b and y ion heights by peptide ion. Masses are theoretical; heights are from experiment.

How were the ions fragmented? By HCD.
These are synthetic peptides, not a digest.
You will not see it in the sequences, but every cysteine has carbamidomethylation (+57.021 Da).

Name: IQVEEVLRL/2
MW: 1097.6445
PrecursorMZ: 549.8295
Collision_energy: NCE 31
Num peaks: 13
132.102 40 y1+
242.150 649 b2+
288.203 50 y2+
341.218 80 b3+
401.287 70 y3+
470.261 10 b4+
484.282 220 b8++
493.287 40 y8++
500.355 80 y4+
629.398 150 y5+
758.441 390 y6+
857.509 999 y7+
985.568 90 y8+

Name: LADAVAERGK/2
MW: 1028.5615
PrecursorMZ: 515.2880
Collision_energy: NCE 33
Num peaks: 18
147.113 20 y1+
185.128 440 b2+
204.134 20 y2+
300.155 519 b3+
330.195 80 y6++
360.235 90 y3+
365.714 140 y7++
371.193 290 b4+
423.227 390 y8++
458.746 370 y9++
470.261 50 b5+
489.278 160 y4+
560.315 999 y5+
659.383 549 y6+
730.421 400 y7+
826.442 20 b8+
845.448 859 y8+
916.485 280 y9+

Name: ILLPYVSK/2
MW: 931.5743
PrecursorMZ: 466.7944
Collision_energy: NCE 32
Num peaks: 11
147.113 40 y1+
227.175 709 b2+
234.145 180 y2+
297.168 110 y5++
333.213 240 y3+
340.259 20 b3+
353.710 20 y6++
496.277 120 y4+
593.329 999 y5+
706.413 649 y6+
819.497 190 y7+

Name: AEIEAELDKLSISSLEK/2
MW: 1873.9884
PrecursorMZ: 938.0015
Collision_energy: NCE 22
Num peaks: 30
147.113 375 y1+
201.087 125 b2+
276.155 375 y2+
314.171 250 b3+
389.239 125 y3+
443.214 250 b4+
476.271 250 y4+
514.251 250 b5+
563.304 500 y5+
643.293 250 b6+
676.388 125 y6+
716.898 500 y13++
756.377 375 b7+
763.420 500 y7+
781.420 500 y14++
837.962 999 y15++
864.949 125 b16++
871.404 500 b8+
876.504 375 y8+
902.483 125 y16++
999.499 125 b9+
1004.599 500 y9+
1112.583 250 b10+
1119.626 500 y10+
1232.710 375 y11+
1312.699 250 b12+
1361.752 250 y12+
1399.731 125 b13+
1432.789 250 y13+
1728.890 250 b16+

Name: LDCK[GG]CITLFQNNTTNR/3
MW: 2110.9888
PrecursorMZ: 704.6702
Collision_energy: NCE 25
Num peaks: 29
175.119 60 y1+
229.118 140 b2+
289.162 50 y2+
389.149 70 b3+
390.210 110 y3+
424.204 120 y7++
491.257 210 y4+
497.739 240 y8++
503.228 180 b7++
554.281 40 y9++
559.770 140 b8++
604.805 80 y10++
605.300 370 y5+
631.287 70 b4+
633.305 50 b9++
697.334 60 b10++
719.343 999 y6+
791.317 160 b5+
847.402 839 y7+
862.431 90 y13++
904.402 250 b6+
942.446 110 y14++
994.470 719 y8+
999.960 50 y15++
1005.449 320 b7+
1107.554 250 y9+
1118.533 310 b8+
1208.602 150 y10+
1265.602 60 b9+

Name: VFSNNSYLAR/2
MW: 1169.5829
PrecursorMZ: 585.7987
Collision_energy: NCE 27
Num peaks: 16
175.119 40 y1+
246.156 80 y2+
247.144 300 b2+
334.176 40 b3+
359.240 70 y3+
419.214 10 y7++
462.730 40 y8++
522.303 90 y4+
536.265 160 y9++
562.262 10 b5+
609.336 130 y5+
723.378 120 y6+
837.421 150 y7+
924.453 999 y8+
925.441 280 b8+
1071.522 100 y9+

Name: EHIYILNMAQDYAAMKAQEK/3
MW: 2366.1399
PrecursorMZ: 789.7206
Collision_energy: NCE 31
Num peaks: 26
147.113 240 y1+
267.109 999 b2+
276.155 50 y2+
380.193 799 b3+
404.214 60 y3+
475.251 300 y4+
520.266 80 y9++
543.256 290 b4+
603.346 230 y5+
656.340 300 b5+
677.327 60 y12++
734.387 300 y6+
769.424 210 b6+
799.869 190 y14++
805.424 470 y7+
856.411 390 y15++
876.461 470 y8+
883.467 440 b7+
912.953 180 y16++
994.484 280 y17++
1014.508 180 b8+
1039.524 320 y9+
1085.545 80 b9+
1154.551 390 y10+
1282.610 150 y11+
1353.647 160 y12+

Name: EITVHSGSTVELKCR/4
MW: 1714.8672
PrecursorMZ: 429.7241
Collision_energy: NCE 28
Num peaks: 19
175.119 120 y1+
288.668 180 y4++
335.150 120 y2+
344.182 100 b3+
353.189 40 y5++
402.723 40 y6++
425.215 999 y11+++
453.247 60 y7++
458.238 200 y12+++
463.245 200 y3+
491.921 579 y13+++
496.763 60 y8++
525.274 140 y9++
568.790 440 y10++
576.329 200 y4+
637.320 400 y11++
667.341 40 b6+
705.371 220 y5+
804.440 40 y6+

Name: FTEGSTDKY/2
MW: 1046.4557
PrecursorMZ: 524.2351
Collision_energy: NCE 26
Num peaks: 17
182.081 110 y1+
249.123 480 b2+
310.176 60 y2+
378.166 40 b3+
400.177 20 y7++
425.203 40 y3+
433.698 20 b8++
435.187 30 b4+
450.701 70 y8++
522.219 20 b5+
526.251 60 y4+
613.283 70 y5+
670.304 420 y6+
738.294 50 b7+
799.347 999 y7+
866.389 80 b8+
900.395 360 y8+